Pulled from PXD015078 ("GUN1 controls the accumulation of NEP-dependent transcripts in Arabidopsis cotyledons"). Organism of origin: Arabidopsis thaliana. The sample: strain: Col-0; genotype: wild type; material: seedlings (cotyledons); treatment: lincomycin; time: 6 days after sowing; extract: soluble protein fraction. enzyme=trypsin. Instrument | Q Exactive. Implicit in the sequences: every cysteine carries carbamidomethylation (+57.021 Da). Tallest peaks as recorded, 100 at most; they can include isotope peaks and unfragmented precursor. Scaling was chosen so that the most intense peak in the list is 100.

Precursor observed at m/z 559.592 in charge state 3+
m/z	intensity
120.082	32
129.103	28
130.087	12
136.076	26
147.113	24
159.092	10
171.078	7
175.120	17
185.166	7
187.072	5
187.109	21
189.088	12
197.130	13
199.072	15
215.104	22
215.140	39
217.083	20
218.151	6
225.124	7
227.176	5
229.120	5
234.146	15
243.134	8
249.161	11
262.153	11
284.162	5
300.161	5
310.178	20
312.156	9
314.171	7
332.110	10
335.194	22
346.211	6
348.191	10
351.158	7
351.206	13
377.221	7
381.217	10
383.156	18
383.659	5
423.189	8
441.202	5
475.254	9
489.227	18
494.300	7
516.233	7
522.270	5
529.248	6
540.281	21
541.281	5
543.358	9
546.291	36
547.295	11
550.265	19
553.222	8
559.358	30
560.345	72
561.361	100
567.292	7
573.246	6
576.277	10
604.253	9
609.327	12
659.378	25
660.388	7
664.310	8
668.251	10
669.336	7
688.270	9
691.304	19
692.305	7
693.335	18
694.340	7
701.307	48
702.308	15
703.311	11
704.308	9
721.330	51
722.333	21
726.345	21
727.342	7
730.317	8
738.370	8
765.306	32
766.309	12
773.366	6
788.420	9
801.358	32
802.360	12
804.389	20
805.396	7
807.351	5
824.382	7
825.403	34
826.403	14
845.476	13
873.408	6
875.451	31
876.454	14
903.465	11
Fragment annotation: y1 +K (147.113) | y2 +Y (310.178) | y3 +A (381.217) | y4 +L (494.300) | y5 +D (609.327) | y6 +E (738.370) | y7 +S (825.403) | b4 (550.265) | b5 +N (664.310) | b6 +G (721.330) | y1-H2O (129.103) | y1-NH3 (130.087) | a4 (522.270) | a6 (693.335) | Y immonium (136.076) | a6 iso1 (694.340) | b6 iso1 (722.333) | y7 iso1 (826.403)
ID: RYTENGMSEDLAYK, 0.99
Modified residues: none
Explained intensity: 21%
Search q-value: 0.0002
Organism: Arabidopsis thaliana
Measured neutral mass: 1675.754 Da
Residues the ladder does not order: R1-E4